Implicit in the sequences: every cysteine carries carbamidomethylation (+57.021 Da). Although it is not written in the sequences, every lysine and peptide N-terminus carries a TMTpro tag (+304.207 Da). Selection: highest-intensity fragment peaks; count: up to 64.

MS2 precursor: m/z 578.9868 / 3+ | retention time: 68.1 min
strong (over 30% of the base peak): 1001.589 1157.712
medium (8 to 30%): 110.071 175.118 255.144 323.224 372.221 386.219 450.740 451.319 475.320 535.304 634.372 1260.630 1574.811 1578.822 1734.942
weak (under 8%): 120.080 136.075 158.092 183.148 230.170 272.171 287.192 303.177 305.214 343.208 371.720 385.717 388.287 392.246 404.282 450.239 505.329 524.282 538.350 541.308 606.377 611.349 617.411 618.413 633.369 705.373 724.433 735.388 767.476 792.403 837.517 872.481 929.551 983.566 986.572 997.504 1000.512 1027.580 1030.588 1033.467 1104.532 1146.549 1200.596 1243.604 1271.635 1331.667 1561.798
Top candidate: VAPLGEEFREGAR [good]
Mods: only the fixed ones
Calculated mass: 1733.9385 Da
Error: +0.0 ppm
Intensity explained: 18%
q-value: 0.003
From protein: Apolipoprotein A-I (APOA1, P15497)
Taxon: Bos taurus
Measured neutral mass: 1733.939 Da
Fragment ions: 175.118: y1, 303.177: y3, 735.388: y6, 1260.630: y11, 1331.667: y12, 404.282: b1, 475.320: b2, 158.092: y1-NH3, 1033.467: y9-NH3, 1146.549: y10-NH3, 1243.604: y11-NH3, 1734.942: precursor, 120.080: imm. F, 305.214: cleaved tag
Probably mixed in: SILPTAPR [z=2] - 272.171: y2, 343.208: y3, 505.329: b2, 541.308: y5, 618.413: b3, 767.476: y7

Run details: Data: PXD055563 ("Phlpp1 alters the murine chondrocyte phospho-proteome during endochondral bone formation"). This one is from Mus musculus. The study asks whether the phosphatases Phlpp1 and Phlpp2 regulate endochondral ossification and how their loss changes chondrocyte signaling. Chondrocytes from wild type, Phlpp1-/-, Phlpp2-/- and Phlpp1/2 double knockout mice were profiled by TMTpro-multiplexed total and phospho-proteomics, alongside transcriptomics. The sample: material: chondrocytes; extract: total protein (unenriched); fraction: 11. Proteins were proteolysed with trypsin. Run on Orbitrap Fusion Lumos.